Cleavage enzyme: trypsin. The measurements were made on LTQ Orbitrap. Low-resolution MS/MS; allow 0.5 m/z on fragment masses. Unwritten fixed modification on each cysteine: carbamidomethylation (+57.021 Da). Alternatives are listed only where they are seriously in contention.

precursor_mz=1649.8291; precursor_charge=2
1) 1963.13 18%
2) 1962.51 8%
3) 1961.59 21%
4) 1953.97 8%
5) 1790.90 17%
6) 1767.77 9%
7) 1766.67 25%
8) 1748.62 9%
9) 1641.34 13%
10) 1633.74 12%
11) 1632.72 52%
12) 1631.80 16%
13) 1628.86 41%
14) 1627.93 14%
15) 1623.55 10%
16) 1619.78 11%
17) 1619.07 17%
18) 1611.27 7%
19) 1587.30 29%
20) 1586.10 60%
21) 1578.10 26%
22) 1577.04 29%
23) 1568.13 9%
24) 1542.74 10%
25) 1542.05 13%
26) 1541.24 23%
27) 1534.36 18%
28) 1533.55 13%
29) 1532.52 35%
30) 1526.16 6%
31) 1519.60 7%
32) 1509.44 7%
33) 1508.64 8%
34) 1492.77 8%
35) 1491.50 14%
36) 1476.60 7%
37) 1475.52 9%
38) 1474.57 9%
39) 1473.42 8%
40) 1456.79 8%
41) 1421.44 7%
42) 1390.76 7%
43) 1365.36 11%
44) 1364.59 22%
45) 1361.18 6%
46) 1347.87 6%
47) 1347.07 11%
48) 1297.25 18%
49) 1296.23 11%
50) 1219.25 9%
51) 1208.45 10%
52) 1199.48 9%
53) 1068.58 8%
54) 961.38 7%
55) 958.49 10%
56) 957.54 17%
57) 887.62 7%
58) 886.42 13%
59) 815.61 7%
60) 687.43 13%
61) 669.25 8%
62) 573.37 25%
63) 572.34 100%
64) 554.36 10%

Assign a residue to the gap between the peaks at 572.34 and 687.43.
The match is aspartate (D): gap 115.09, residue mass 115.03.

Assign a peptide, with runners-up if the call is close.
TFTTQETITNAETAKEWFLEAAKDPSAVAK (very strong, 99%)

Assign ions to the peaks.
- 554.36: y6-H2O
- 572.34: y6
- 573.37: y6 iso1
- 669.25: y7-H2O
- 687.43: y7
- 815.61: y8
- 886.42: y9
- 957.54: y10
- 958.49: y10 iso1
- 1068.58: y11-H2O
- 1199.48: y12
- 1208.45: b11
- 1296.23: y24 2+
- 1361.18: y25 2+
- 1421.44: b13-NH3
- 1475.52: y27 2+
- 1492.77: b14-NH3
- 1526.16: y28 2+
- 1532.52: y14
- 1533.55: y14 iso1
- 1541.24: b28 2+
- 1619.78: b15-H2O
- 1748.62: b16-H2O
- 1766.67: b16
- 1767.77: b16 iso1